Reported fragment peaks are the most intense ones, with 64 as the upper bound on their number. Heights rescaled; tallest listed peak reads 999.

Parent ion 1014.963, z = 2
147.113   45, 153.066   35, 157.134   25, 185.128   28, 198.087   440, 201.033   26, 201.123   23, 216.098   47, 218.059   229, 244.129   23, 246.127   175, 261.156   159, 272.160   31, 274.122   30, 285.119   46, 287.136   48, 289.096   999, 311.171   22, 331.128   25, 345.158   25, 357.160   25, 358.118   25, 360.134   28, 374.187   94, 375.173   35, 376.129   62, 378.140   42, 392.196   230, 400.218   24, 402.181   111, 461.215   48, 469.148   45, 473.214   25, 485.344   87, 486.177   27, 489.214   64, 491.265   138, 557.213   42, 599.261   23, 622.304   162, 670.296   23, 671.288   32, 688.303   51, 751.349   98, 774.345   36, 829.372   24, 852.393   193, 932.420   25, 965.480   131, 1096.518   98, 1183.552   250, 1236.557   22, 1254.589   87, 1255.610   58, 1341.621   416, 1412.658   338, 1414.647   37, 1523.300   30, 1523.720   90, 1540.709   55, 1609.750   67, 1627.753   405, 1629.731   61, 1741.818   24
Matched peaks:
147.113 → y1 +K
261.156 → y2 +N
392.196 → y3 +M
491.265 → y4 +V
622.304 → y5 +M
751.349 → y6 +E
852.393 → y7 +T
965.480 → y8 +L
1096.518 → y9 +M
1183.552 → y10 +S
1254.589 → y11 +A
1341.621 → y12 +S
1412.658 → y13 +A
1540.709 → y14 +Q
1627.753 → y15 +S
218.059 → b2 +GC[Carbamidomethyl]
289.096 → b3 +A
402.181 → b4 +I
489.214 → b5 +S
688.303 → b7 +QA
244.129 → y2-NH3
374.187 → y3-H2O
375.173 → y3-NH3
1609.750 → y15-H2O
599.261 → b6-H2O
670.296 → b7-H2O
671.288 → b7-NH3
461.215 → a5
157.134 → int(AI-CO)
185.128 → int(AI)
198.087 → int(SQ-H2O)
201.123 → int(IS)
216.098 → int(SQ)
272.160 → int(AIS)
287.136 → int(SQA)
345.158 → int(C[Carbamidomethyl]AI)
400.218 → int(AISQ)
Ranking:
- GC[Carbamidomethyl]AISQASASMLTEMVMNK | 0.99
Mods: carbamidomethylation on C2
Formula: C81H141N23O29S4
Theoretical neutral mass: 2027.9148 Da
Matched intensity: 82%
Bond coverage: 17 of 18
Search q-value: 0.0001
Neutral mass: 2027.911 Da

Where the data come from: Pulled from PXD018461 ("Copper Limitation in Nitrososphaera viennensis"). Sample from Nitrososphaera viennensis EN76. Sample details: strain: EN76; material: cells; treatment: copper limitation (TETA chelator); time: 13 days; extract: TRIzol protein extract. Protein digestion was performed with trypsin. Acquisition was done on Q Exactive Plus. Processing: isotope clusters collapsed and converted to charge 1; other peaks left as measured.